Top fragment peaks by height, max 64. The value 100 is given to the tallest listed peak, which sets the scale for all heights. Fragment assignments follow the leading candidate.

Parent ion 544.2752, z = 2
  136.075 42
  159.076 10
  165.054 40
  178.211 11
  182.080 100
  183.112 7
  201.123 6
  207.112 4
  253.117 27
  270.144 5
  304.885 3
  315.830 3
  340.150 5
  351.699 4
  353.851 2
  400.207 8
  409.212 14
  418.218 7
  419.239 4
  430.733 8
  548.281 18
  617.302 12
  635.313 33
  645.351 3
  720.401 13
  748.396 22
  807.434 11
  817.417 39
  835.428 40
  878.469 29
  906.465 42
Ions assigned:
  182.08 y1 +Y
  253.12 y2 +A
  340.15 y3 +S
  419.24 b3 +RYV
  548.28 b4 +E
  635.31 b5 +S
  748.40 b6 +L
  835.43 b7 +S
  418.22 b7^2
  906.47 b8 +A
  617.30 b5-H2O
  817.42 b7-H2O
  409.21 b7-H2O^2
  720.40 a6
  807.43 a7
  878.47 a8
  159.08 int. SA
  183.11 int. SL-H2O
  201.12 int. SL
  136.08 imm. Y
Peptide call: RYVESLSAY
Probability: 99%
Could also be: n/a
Mods: none; Precursor mass error: +1.2 ppm; Cleavages seen: 6 of 8; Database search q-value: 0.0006; Precursor neutral mass: 1086.536 Da

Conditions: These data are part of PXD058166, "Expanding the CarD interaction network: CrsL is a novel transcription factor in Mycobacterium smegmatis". Source organism: Mycolicibacterium smegmatis. FLAG pull-downs were used to find interaction partners of the essential transcription factor CarD and of ApeB in Mycobacterium smegmatis. Eluates from CarD-FLAG, ApeB-FLAG and untagged wild-type strains were analysed at exponential and stationary growth phase, one run each. The digest was prepared with trypsin. Measured on Orbitrap Fusion Lumos (HCD).